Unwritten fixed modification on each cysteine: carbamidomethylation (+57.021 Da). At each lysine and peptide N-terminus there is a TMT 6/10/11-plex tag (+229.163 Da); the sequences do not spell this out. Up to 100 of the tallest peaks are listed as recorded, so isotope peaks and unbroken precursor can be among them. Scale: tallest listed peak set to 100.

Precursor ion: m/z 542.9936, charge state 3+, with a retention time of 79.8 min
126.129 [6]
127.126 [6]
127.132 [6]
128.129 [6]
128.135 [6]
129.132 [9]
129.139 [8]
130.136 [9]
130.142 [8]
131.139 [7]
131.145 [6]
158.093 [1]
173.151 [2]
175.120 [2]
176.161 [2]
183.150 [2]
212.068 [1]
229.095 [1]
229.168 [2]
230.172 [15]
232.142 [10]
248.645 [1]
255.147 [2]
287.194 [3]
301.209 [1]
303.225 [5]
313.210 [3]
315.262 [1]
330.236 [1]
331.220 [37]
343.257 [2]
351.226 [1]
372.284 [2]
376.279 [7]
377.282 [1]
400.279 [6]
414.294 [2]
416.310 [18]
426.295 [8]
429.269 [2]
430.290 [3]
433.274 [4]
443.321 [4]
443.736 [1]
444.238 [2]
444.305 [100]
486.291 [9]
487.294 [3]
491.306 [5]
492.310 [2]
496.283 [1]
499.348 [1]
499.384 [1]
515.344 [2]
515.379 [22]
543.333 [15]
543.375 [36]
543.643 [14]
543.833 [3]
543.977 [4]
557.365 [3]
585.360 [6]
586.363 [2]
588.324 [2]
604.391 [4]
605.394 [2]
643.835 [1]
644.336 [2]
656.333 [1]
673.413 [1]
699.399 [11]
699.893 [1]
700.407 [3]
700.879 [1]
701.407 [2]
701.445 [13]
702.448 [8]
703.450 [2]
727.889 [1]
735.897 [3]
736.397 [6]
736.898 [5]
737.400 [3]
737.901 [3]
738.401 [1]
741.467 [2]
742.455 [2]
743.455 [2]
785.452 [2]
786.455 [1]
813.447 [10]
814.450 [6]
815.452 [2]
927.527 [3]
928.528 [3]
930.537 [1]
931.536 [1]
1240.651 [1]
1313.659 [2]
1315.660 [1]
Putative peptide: AGAGVNNIPLDK (99%)
Formula: C66[13C]8H125N17[15N]2O21 | Calculated mass: 1625.9507 Da | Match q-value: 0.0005 | From protein: D-3-phosphoglycerate dehydrogenase (Dhaf_4578, B8FWT1) | Residues: 56-67 | Organism: Desulfitobacterium hafniense | Stretches of unproven order: G2-A3
Identified fragments:
intact tag: 230.172
y4: 701.445
b6: 699.399
b7: 813.447
b4: 486.291
tag reporter: 129.132
tag reporter: 130.136
y4 iso1: 702.448
tag reporter: 129.139
tag reporter: 130.142
tag reporter: 131.139
y1: 376.279
tag reporter: 127.132
tag reporter: 128.135
tag reporter: 131.145
b7 iso1: 814.450
tag reporter: 128.129
tag reporter: 126.129
tag reporter: 127.126
b5: 585.360
y2: 491.306
y3: 604.391
b6 iso1: 700.407
b4 iso1: 487.294
a5: 557.365
b5 iso1: 586.363
b6 iso2: 701.407
y4 iso2: 703.450
b3: 429.269
a7: 785.452
y3 iso1: 605.394
y2 iso1: 492.310
b7 iso2: 815.452
y1 iso1: 377.282
b1: 301.209
a7 iso1: 786.455
y4++: 351.226
a2: 330.236

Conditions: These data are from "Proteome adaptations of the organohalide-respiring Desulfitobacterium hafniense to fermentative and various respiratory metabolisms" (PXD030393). The origin of the sample is Desulfitobacterium hafniense DCB-2. The sample: strain: DCB-2; material: cells; extract: OFF-Gel peptide fraction; fraction: 07. The proteins were cleaved with trypsin. MS instrument: Orbitrap Fusion Lumos | fragmentation: HCD.